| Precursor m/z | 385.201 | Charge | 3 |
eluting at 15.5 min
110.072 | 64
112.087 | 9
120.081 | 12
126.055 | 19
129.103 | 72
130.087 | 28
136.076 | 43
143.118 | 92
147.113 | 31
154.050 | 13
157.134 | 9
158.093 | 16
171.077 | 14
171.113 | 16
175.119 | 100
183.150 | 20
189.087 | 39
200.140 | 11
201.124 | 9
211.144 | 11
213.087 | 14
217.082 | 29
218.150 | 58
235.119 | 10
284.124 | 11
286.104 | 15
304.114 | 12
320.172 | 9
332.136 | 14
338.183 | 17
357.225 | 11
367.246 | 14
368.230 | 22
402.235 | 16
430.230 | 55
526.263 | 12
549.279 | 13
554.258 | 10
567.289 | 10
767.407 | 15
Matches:
1. AVSESLHPDAK [0.99]
Elemental formula: C49H80N14O18
Theoretical neutral mass: 1152.5775 Da
Explained intensity: 54%
Bond coverage: 6 of 10
Taxon: Mus musculus
Order not fixed by the main ion series: A1-V2, S3-E4, S5-L6, P8-D9
Labelled peaks:
mz,ion
147.113,y1
218.150,y2
430.230,y4
567.289,y5
767.407,y7
171.113,b2
129.103,y1-H2O
130.087,y1-NH3
200.140,y2-H2O
201.124,y2-NH3
549.279,y5-H2O
143.118,a2
284.124,PDA internal
286.104,SES-H2O internal
304.114,SES internal
320.172,SLH-H2O internal
338.183,SLH internal
110.072,imm(H)

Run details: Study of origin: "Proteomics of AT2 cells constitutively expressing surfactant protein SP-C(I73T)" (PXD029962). organism=Mus musculus. The sample: strain: C57BL/6J; material: isolated lung alveolar type 2 cells; genotype: Sftpc I73T knock-in with Emc3 deletion in AT2 cells (I73T/CreERT;Emc3 flox/flox). The peptides result from digestion with trypsin. Note that the data were acquired on Q Exactive HF with HCD fragmentation.